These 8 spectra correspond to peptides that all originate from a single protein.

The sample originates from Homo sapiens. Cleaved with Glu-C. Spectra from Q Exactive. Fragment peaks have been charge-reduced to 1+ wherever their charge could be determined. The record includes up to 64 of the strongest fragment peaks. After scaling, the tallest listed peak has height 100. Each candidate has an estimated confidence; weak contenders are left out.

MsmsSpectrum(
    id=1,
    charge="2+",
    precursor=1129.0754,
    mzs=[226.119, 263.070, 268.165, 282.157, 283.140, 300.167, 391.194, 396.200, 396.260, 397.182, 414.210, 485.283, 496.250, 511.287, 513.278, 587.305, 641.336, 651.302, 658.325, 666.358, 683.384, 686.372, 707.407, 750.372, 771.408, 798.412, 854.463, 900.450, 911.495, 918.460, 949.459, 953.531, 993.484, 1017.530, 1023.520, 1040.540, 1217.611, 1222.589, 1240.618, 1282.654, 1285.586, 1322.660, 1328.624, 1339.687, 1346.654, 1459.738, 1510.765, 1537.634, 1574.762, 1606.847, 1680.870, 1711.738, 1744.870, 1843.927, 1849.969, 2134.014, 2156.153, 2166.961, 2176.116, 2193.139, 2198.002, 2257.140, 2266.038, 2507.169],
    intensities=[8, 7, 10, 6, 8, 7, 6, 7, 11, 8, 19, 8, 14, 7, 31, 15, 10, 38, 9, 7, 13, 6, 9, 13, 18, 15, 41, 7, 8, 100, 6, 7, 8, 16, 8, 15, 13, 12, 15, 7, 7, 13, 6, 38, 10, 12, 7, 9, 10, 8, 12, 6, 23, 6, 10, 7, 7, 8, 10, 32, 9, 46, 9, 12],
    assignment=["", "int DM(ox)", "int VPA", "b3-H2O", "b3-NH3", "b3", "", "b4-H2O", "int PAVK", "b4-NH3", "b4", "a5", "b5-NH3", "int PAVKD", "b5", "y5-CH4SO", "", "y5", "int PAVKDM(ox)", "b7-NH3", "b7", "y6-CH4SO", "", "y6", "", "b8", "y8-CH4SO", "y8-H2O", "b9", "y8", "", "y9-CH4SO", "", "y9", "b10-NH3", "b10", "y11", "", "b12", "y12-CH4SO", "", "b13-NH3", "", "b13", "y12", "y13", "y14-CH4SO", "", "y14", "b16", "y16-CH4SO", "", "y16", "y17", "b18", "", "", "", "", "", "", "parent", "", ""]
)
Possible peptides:
#1 GNKNVGLDIEAEVPAVKDM(ox)LE (99%)

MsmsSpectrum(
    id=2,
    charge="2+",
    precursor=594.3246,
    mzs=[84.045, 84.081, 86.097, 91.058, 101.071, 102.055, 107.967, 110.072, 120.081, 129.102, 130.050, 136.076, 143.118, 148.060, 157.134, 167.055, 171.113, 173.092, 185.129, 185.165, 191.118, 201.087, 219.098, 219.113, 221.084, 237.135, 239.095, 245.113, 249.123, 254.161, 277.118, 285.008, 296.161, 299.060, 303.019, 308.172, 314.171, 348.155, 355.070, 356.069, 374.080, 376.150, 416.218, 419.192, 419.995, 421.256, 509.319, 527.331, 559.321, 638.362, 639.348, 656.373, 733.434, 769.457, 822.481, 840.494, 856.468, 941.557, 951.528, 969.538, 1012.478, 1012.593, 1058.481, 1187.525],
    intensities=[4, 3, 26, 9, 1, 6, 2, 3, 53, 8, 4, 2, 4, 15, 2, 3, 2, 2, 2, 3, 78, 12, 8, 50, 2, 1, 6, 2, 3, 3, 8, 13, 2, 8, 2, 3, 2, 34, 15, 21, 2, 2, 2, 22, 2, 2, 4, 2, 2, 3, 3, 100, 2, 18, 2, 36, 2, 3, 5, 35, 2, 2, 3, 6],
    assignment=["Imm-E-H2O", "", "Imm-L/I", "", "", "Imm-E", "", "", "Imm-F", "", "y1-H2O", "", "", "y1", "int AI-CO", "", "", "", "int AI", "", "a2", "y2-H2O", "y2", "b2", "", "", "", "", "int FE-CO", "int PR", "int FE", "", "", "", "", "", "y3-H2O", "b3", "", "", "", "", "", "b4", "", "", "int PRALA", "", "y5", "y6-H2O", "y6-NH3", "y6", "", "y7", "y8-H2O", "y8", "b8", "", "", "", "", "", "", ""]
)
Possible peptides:
#1 AFEAIPRALAE (99%)

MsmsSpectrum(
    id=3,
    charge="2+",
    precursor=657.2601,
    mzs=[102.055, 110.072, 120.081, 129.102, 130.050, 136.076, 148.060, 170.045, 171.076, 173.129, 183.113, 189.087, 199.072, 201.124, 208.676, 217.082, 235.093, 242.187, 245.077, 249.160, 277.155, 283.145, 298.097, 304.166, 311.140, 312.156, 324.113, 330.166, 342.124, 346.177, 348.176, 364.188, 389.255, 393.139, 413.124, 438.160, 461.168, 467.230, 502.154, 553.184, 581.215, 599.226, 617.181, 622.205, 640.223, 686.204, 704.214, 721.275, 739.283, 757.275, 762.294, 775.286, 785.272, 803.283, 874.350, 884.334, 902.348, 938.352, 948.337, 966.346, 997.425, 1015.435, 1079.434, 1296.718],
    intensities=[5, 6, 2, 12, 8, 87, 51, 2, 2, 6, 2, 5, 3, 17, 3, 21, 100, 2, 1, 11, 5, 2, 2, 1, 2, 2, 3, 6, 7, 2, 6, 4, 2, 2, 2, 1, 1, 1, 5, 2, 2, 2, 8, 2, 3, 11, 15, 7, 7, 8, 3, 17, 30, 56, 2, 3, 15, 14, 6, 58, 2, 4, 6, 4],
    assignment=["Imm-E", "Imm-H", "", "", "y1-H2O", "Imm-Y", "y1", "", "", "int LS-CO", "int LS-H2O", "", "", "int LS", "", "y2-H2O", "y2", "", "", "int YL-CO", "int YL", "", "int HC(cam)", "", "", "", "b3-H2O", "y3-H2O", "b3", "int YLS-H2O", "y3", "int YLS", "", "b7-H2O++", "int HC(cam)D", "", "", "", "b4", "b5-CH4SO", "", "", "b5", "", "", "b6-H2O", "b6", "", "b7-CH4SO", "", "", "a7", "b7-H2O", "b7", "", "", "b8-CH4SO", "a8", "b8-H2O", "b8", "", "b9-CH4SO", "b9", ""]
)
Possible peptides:
#1 M(ox)GHC(cam)DSVYLSE (99%)

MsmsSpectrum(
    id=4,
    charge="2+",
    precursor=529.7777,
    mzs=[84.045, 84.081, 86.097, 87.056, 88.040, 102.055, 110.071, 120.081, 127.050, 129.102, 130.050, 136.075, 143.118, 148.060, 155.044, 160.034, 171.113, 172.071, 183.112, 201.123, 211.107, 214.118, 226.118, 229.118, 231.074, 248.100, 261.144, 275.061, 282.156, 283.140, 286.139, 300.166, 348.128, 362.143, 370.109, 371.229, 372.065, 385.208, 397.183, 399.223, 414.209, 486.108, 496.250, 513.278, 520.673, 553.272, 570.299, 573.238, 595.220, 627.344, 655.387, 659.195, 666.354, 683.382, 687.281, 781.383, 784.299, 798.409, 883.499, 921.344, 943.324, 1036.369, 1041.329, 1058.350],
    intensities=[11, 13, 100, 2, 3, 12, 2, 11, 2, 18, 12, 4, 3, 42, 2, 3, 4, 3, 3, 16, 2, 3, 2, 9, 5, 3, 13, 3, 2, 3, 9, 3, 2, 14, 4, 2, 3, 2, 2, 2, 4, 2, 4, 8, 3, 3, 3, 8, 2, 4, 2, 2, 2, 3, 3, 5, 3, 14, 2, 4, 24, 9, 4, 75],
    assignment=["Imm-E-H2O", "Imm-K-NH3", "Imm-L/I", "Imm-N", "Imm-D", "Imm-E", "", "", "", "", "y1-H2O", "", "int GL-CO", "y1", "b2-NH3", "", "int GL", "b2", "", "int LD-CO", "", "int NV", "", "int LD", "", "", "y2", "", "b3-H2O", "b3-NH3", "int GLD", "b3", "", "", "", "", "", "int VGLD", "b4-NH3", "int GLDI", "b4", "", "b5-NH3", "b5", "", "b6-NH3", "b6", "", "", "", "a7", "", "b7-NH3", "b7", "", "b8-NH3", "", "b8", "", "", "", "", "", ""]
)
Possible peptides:
#1 GNKNVGLDIE (98%)

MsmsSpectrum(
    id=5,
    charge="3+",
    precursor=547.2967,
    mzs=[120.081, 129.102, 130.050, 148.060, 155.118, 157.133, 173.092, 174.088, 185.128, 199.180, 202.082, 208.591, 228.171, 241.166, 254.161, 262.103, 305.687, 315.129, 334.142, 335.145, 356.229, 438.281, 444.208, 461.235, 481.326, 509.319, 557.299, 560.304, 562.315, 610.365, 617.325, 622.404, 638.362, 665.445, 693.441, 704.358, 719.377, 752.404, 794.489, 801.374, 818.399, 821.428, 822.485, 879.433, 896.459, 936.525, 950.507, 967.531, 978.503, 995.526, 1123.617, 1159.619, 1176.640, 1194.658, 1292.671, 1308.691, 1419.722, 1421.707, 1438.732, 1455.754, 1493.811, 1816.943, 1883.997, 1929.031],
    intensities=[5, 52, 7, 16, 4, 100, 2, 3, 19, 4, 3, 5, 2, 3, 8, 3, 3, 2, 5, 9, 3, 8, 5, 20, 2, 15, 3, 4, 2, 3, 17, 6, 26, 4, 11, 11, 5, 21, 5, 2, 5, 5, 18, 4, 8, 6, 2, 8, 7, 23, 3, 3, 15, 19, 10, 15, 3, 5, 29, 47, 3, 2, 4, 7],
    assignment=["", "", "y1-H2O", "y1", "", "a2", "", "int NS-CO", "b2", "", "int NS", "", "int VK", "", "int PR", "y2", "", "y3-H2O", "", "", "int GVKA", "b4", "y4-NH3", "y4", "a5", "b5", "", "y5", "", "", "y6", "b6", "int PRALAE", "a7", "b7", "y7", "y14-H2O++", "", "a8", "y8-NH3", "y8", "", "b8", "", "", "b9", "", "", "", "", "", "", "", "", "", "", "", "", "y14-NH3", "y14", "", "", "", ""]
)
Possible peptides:
#1 AIPRALAENSGVKANE (99%)

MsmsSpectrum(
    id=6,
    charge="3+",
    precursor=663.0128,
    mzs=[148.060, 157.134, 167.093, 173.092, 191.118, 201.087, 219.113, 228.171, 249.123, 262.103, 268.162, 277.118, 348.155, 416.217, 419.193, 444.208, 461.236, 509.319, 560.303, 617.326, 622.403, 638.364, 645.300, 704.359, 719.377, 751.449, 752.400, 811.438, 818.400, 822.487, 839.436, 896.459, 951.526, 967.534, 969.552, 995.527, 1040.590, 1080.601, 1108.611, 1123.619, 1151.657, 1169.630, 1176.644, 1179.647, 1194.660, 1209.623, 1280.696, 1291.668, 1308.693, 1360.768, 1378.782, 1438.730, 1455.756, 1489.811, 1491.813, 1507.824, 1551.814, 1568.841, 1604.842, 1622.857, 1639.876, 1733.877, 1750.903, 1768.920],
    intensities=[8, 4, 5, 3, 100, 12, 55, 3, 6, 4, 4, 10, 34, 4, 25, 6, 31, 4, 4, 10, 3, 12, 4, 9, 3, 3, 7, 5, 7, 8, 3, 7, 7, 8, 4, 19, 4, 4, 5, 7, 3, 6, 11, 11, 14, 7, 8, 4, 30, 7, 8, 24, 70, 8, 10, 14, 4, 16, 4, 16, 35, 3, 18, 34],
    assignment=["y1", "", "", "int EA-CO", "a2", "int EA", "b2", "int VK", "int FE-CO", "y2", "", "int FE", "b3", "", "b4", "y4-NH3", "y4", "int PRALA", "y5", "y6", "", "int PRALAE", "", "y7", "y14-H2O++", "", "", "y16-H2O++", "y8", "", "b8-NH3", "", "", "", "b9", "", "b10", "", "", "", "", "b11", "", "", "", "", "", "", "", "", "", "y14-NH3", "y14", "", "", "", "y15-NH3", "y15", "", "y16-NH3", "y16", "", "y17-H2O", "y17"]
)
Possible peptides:
#1 AFEAIPRALAENSGVKANE (99%)

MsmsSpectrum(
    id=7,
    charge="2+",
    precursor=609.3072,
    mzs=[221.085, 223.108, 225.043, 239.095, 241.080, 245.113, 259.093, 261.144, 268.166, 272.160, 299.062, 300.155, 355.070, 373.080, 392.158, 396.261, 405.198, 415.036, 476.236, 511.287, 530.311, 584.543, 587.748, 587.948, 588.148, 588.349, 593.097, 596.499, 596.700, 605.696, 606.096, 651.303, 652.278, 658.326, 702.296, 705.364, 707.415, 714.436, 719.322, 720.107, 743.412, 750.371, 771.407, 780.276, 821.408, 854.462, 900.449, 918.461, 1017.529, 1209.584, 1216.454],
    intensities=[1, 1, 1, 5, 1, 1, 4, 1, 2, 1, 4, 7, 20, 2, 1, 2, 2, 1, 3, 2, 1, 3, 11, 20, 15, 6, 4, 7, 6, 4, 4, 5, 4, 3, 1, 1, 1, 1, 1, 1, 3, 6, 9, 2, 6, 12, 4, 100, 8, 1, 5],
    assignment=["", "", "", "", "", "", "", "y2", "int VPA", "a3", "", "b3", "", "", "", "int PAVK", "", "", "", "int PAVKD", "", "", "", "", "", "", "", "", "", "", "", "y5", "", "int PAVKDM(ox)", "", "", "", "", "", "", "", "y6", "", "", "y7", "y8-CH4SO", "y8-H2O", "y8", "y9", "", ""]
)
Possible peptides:
#1 AEVPAVKDM(ox)LE (99%)

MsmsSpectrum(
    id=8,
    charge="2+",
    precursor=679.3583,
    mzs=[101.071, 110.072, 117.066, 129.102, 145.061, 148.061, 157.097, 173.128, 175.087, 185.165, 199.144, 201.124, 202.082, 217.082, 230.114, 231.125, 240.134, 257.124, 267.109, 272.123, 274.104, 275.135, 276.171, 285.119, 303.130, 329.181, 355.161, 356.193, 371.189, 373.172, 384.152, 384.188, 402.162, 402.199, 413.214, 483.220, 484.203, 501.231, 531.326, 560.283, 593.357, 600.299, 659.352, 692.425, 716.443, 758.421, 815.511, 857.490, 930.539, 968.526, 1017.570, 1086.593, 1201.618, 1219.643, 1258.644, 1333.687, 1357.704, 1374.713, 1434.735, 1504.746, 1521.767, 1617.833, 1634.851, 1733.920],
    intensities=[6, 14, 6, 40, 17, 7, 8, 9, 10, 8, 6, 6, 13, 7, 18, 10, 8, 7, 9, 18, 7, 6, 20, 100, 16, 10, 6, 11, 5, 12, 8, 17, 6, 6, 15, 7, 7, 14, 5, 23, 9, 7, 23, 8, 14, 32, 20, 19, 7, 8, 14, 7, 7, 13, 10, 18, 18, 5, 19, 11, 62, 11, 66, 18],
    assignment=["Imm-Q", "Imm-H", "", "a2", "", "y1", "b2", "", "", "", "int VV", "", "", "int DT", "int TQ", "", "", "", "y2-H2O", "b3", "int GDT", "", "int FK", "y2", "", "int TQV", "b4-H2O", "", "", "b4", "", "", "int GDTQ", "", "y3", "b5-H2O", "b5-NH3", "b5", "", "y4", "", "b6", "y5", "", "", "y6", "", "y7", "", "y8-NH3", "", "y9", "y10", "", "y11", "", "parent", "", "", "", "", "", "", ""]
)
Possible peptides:
#1 VGDTQVVVFKHE (99%)

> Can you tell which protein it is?
T-complex protein 1 subunit theta (CCT8, P50990).

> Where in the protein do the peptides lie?
MGHCDSVYLSE (344-354), VGDTQVVVFKHE (355-366), AFEAIPRALAE (444-454), AFEAIPRALAENSGVKANE (444-462), AIPRALAENSGVKANE (447-462), GNKNVGLDIE (474-483), GNKNVGLDIEAEVPAVKDMLE (474-494), AEVPAVKDMLE (484-494).

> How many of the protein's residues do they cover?
covered=63; length=548 residues; coverage=11%